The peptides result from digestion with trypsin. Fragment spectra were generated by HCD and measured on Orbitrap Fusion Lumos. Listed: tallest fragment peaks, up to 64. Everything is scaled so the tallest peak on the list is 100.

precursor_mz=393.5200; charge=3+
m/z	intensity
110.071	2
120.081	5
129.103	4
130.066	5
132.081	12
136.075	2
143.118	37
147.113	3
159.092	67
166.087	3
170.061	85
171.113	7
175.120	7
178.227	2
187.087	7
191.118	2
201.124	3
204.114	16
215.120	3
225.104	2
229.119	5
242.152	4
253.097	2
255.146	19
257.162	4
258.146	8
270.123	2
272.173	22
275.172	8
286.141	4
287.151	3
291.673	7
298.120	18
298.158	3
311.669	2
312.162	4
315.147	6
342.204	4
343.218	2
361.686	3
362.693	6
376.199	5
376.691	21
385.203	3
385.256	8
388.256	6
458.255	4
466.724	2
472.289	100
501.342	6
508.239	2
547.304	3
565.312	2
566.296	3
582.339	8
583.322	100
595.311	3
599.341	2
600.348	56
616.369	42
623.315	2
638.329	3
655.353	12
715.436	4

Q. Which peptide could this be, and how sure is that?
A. VM[+15.9949]SSYHWPR [99%]

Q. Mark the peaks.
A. 175.12 -> y_1 +R | 272.17 -> y_2 +P | 458.26 -> y_3 +W | 595.31 -> y_4 +H | 298.16 -> y_4^2+ | 466.72 -> y_7^2+ +SSY | 255.15 -> y_2-NH3 | 110.07 -> immonium H | 136.08 -> immonium Y | 159.09 -> immonium W

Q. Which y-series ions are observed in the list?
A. y1, y2, y3, y4 and y7.